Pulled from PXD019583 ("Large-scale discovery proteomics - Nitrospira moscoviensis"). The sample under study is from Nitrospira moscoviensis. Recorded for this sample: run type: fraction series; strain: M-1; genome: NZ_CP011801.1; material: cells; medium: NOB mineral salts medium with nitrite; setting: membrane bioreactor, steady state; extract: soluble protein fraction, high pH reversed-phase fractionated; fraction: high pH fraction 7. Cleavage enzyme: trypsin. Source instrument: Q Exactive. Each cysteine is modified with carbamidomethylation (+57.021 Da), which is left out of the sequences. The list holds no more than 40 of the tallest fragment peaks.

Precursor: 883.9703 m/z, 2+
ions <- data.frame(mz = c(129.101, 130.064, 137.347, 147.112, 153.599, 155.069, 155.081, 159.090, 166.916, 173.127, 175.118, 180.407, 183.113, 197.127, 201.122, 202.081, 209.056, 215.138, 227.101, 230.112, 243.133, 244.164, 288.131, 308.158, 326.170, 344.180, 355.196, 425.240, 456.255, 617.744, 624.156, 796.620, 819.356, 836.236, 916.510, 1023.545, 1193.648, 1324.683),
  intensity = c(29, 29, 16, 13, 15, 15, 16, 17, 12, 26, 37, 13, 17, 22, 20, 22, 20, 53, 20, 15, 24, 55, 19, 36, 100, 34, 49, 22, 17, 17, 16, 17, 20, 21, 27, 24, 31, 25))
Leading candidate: ELTVMGLFGTFVVEPK - 90%
Formula: C83H131N17O23S; Calculated mass: 1765.9324 Da; Source protein: Plastocyanin-like domain-containing protein (NITMOv2_4529, A0A0K2GIY6); Species: Nitrospira moscoviensis; Observed mass: 1765.926 Da
Assignments: 147.112 is y1, 244.164 is y2, 1023.545 is y9, 1193.648 is y11, 1324.683 is y12, 243.133 is b2, 344.180 is b3, 129.101 is y1-H2O, 355.196 is y3-H2O, 326.170 is b3-H2O, 425.240 is b4-H2O, 215.138 is a2, 173.127 is int. TV-CO, 183.113 is int. TV-H2O, 201.122 is int. TV, 227.101 is int. EP